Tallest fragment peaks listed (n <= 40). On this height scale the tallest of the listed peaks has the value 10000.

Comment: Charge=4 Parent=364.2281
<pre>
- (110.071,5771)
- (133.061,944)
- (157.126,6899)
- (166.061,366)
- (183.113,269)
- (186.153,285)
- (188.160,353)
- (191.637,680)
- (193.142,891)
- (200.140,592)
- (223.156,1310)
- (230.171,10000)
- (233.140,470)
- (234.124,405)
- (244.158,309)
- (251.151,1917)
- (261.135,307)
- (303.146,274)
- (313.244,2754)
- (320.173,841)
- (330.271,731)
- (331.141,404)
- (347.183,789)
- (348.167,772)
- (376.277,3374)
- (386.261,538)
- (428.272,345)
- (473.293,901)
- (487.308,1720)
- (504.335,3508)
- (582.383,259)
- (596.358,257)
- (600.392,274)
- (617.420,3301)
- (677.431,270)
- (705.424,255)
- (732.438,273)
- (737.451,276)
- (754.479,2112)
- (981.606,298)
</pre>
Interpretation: DK(tmt)NLHLQK(tmt) (0.99)
Molecular formula: C59[13C]8H114N16[15N]2O17
Precursor mass error: +1.0 ppm
Intensity explained: 57%
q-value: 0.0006
Precursor neutral mass: 1452.883 Da
Assignments:
m/z 110.071: imm. H
m/z 230.171: whole tag
m/z 244.158: y2-NH3++
m/z 376.277: y1+
m/z 473.293: b2+
m/z 487.308: y2-NH3+
m/z 504.335: y2+
m/z 600.392: y3-NH3+
m/z 617.420: y3+
m/z 737.451: y4-NH3+
m/z 754.479: y4+
m/z 981.606: y6+

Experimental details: In terms of species, the sample is from Homo sapiens. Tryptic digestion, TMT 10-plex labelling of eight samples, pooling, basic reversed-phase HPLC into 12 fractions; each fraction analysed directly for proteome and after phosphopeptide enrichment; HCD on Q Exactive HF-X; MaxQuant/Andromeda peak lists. Conditions of this sample: strain: iPSC line with NKX2-1 GFP and SFTPC tdTomato reporters; material: iPSC-derived alveolar epithelial type 2 cells; genotype: doxycycline-inducible KRAS G12D in AAVS1; extract: whole proteome; tmt mix: doxycycline vs vehicle. Protein digestion was performed with trypsin. Instrument of acquisition: Q Exactive HF-X. The software merged each recognised isotope cluster into one peak at charge 1.